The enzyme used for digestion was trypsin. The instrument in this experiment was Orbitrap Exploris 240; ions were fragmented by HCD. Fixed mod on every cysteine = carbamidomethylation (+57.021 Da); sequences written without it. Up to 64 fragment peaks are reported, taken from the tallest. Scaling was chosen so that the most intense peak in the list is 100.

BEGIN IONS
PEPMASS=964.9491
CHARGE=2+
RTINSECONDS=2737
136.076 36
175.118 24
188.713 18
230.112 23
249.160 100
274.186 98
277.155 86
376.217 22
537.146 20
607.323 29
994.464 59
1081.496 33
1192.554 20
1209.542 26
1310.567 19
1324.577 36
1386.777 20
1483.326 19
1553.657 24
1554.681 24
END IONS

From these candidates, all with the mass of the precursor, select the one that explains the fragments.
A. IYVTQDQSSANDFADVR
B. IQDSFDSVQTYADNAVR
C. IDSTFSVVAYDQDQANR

Option A.

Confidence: near certain
Peak labels: 136.076 Y immonium, 175.118 y1, 230.112 internal TQ, 249.160 a2, 274.186 y2, 277.155 b2, 376.217 b3, 607.323 y5, 994.464 y9, 1081.496 y10, 1209.542 y11, 1324.577 y12, 1553.657 y14